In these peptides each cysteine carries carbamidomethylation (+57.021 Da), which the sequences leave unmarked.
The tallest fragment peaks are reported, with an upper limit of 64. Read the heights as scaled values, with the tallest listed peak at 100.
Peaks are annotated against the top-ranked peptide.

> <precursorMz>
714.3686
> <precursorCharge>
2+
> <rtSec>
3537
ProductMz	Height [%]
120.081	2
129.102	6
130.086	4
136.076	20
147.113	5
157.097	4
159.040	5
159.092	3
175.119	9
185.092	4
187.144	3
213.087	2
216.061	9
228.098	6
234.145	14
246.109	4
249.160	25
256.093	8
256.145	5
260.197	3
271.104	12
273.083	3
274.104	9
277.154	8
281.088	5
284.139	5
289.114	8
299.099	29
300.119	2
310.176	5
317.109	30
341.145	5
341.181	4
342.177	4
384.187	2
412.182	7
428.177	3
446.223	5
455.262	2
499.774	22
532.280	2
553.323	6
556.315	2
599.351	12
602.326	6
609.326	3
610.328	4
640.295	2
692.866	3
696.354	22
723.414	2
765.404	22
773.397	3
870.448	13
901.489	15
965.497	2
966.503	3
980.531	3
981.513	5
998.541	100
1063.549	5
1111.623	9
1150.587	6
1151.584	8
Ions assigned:
129.102 y1-H2O+
130.086 y1-NH3+
147.113 y1+
159.040 b1+
159.092 immonium W
185.092 int PD-CO
213.087 int PD
216.061 b2+
234.145 y2+
256.145 int PW-CO
284.139 int PW
289.114 a3+
299.099 b3-H2O+
300.119 int PDS
317.109 b3+
412.182 b4-H2O+
446.223 y4+
499.774 y8++
553.323 int PWLR
556.315 y9++
602.326 y5+
765.404 int PWLRPD
901.489 y7+
980.531 y8-H2O+
981.513 y8-NH3+
998.541 y8+
1111.623 y9+
Hits:
1. [+43.0058]-N[+0.9840]GTLPWLRPDSK (99%)
Molecular formula: C63H98N18O20
Backbone bonds with an ion: 9 of 11
Source protein: S-adenosylmethionine synthase isoform type-2 (MAT2A, P31153)
Residues: 170-181
Order not shown by the fragments: W6-L7, P9-D10

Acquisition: In terms of species, the sample is from Homo sapiens. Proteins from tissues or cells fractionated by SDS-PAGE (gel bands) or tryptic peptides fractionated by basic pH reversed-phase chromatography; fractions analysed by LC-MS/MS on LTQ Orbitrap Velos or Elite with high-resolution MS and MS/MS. Sample details: clinical group: histologically normal; time: adult; material: CD4+ T cells; extract: basic reversed-phase peptide fractionation; method: basic reversed-phase fractionation, LTQ Orbitrap Elite; fraction: 21. Digestion was done with trypsin. The experiment used HCD for fragmentation.